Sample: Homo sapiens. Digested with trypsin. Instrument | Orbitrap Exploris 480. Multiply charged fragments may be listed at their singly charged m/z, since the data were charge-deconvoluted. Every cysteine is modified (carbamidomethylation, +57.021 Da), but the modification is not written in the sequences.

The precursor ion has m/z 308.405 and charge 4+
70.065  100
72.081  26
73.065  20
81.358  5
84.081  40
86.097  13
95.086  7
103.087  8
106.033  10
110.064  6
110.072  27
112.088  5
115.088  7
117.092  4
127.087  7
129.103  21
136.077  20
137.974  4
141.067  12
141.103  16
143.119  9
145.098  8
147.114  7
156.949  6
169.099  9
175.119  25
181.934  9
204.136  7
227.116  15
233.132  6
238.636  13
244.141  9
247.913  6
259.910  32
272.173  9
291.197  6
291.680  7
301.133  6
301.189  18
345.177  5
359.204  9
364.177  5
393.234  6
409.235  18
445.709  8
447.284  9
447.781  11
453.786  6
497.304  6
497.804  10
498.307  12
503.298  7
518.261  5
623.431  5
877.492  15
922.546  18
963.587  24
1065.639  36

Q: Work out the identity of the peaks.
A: 70.065 imm P, 110.072 imm H, 112.088 imm R-NH3, 136.077 imm Y, 175.119 y1, 227.116 b2-NH3, 244.141 b2, 272.173 y2, 359.204 y3, 364.177 y7^2+, 445.709 y8^2+

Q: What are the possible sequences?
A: SRPYGSSHSPR
Conf.: 0.99
Could also be: none close

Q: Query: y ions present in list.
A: y1, y2, y3, y7 and y8.

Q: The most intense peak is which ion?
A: The identity of the m/z 70.065 peak is imm P: the immonium ion of proline.

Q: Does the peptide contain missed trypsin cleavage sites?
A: Missed sites: 0.

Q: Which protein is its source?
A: M-phase-specific PLK1-interacting protein (MPLKIP, Q8TAP9), residues 58 to 68.